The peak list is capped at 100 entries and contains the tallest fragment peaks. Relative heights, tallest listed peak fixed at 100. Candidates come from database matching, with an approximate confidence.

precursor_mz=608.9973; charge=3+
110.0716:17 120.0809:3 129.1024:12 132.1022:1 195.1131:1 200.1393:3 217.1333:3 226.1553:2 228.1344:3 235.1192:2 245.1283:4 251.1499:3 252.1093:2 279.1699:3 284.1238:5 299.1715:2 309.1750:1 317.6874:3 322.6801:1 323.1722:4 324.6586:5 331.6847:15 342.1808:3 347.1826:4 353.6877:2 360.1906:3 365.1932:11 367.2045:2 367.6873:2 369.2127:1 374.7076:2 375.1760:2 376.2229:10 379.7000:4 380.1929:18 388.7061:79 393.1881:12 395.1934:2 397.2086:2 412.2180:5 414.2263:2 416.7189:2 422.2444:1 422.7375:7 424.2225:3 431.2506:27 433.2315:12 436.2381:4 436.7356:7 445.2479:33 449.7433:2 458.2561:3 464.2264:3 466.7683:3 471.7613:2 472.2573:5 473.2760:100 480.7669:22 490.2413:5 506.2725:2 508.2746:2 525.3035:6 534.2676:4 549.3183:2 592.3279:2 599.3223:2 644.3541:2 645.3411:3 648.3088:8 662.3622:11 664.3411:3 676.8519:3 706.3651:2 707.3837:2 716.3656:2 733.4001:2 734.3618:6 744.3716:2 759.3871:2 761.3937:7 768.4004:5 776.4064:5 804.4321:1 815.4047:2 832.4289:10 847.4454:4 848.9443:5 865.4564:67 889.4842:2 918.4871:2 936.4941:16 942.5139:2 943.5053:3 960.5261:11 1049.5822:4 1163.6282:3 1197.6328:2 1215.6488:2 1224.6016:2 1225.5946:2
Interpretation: KPADLHNLAPGTHPPFL [very strong]
Mods: none
Monoisotopic mass: 1823.9683 Da
Share of listed intensity explained: 81%
Bond coverage: 14 of 16
Precursor neutral mass: 1823.970 Da
Stretches of unproven order: A3-D4, G11-T12
Labelled peaks: 132.1022 -> y1, 279.1699 -> y2, 376.2229 -> y3, 473.2760 -> y4, 768.4004 -> y7, 865.4564 -> y8, 433.2315 -> y8²⁺, 936.4941 -> y9, 1049.5822 -> y10, 1163.6282 -> y11, 707.3837 -> y13²⁺, 848.9443 -> y16²⁺, 226.1553 -> b2, 412.2180 -> b4, 525.3035 -> b5, 662.3622 -> b6, 331.6847 -> b6²⁺, 776.4064 -> b7, 388.7061 -> b7²⁺, 889.4842 -> b8, 445.2479 -> b8²⁺, 960.5261 -> b9, 480.7669 -> b9²⁺, 1215.6488 -> b12, 676.8519 -> b13²⁺, 847.4454 -> b16²⁺, 424.2225 -> y8-H2O²⁺, 918.4871 -> y9-H2O, 395.1934 -> b4-NH3, 508.2746 -> b5-NH3, 644.3541 -> b6-H2O, 645.3411 -> b6-NH3, 322.6801 -> b6-H2O²⁺, 323.1722 -> b6-NH3²⁺, 379.7000 -> b7-H2O²⁺, 380.1929 -> b7-NH3²⁺, 436.2381 -> b8-H2O²⁺, 436.7356 -> b8-NH3²⁺, 942.5139 -> b9-H2O, 943.5053 -> b9-NH3, 471.7613 -> b9-H2O²⁺, 472.2573 -> b9-NH3²⁺, 1197.6328 -> b12-H2O, 599.3223 -> b12-H2O²⁺, 195.1131 -> PP internal, 200.1393 -> NL-CO internal, 217.1333 -> PF-CO internal, 228.1344 -> NL internal, 235.1192 -> HP internal, 245.1283 -> PF internal, 251.1499 -> LH internal, 252.1093 -> HN internal, 284.1238 -> PAD internal, 299.1715 -> NLA internal, 342.1808 -> PPF internal, 365.1932 -> LHN internal, 393.1881 -> PGTH internal, 397.2086 -> PADL internal, 490.2413 -> PGTHP internal, 534.2676 -> PADLH internal, 648.3088 -> PADLHN internal, 110.0716 -> immonium H, 120.0809 -> immonium F

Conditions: The sample was sourced from Homo sapiens. Which fragmentation method? HCD.